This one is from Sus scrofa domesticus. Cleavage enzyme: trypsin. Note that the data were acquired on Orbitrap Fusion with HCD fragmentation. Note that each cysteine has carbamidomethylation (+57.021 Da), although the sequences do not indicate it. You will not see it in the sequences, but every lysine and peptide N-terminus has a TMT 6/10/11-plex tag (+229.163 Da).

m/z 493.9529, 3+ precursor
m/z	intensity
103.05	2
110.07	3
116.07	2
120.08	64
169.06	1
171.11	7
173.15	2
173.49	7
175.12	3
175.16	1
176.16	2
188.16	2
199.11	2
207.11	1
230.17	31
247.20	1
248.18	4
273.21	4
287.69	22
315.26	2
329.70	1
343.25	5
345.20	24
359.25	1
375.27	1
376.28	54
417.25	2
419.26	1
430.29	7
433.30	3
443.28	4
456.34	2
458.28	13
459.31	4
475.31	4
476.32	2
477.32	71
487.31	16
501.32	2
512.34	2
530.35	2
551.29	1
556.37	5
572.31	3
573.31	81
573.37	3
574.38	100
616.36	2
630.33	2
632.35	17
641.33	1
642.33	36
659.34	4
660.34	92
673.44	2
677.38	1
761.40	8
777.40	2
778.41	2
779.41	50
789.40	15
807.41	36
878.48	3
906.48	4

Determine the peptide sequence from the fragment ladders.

Charge 3+ and m/z 493.9529 put the neutral mass of the precursor at 1478.837 Da.

y ladder (C-terminus first), start = water + proton (19.018):
y1 376.28: +357.26 = K(+229.16)
y2 477.32: +101.04 = T
y3 574.38: +97.06 = P
y4 673.44: +99.06 = V
Last y -> MH+ (whole peptide): 806.40 = residues left unassigned

b ladder, starting at 1.007 for a proton, read from the N-terminus:
b1 345.20: +344.19 = D with the terminal +229.16
b2 458.28: +113.08 = L/I
b3 573.31: +115.03 = D
b4 660.34: +87.03 = S
b5 807.41: +147.07 = F
b6 906.48: +99.07 = V
Going from the last b ion to the whole peptide (MH+ minus water): 555.35 = residues left unassigned

The peptide that matches is DIDSFVPTK, with a calculated mass of 1478.839 Da. Caveat: nothing in these steps tells L from I.

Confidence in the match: high
Explained peaks: imm F (120.08), internal PT-28 (171.11), internal PT (199.11), whole tag (230.17), y3(2+) (287.69), b1 (345.20), y1-17 (359.25), y1 (376.28), a2 (430.29), b2 (458.28), y2-18 (459.31), y2 (477.32), y3-18 (556.37), b3 (573.31), y3 (574.38), a4 (632.35), b4-18 (642.33), b4 (660.34), y4 (673.44), a5 (779.41), b5-18 (789.40), b5 (807.41), a6 (878.48), b6 (906.48)